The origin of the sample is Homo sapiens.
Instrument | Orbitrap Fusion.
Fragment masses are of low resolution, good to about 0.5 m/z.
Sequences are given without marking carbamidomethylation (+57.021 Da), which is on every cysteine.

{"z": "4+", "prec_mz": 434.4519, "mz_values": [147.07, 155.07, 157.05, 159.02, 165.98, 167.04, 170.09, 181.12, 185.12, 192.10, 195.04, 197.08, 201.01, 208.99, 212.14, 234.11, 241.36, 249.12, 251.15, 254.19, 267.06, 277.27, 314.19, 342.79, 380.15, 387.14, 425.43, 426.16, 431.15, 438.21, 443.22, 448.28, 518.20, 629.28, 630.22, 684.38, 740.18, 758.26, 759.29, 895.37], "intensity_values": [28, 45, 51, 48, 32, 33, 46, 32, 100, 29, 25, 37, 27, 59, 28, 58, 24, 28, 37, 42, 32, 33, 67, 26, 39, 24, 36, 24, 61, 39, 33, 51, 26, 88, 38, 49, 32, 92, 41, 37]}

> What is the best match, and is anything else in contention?
FAHGNAELHEWEER[Label:13C(6)15N(4)]
Match confidence: confident, 99%
Lower-ranked matches: n/a

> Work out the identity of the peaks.
imm(W) = 159.02, y1 = 185.12, b2-H2O = 201.01, y2 = 314.19, y8^3 or y5^2 = 380.15, y3-NH3 = 426.16, y3 = 443.22, y4 = 629.28, y4 iso1 = 630.22, y5 = 758.26, y5 iso1 = 759.29, y6 = 895.37

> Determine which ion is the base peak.
The peak at m/z 185.12 belongs to y1, i.e. the last residue (R), charge 1+.

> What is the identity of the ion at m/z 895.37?
What appears at m/z 895.37 is y6, namely the last 6 residues (HEWEER), charge 1+.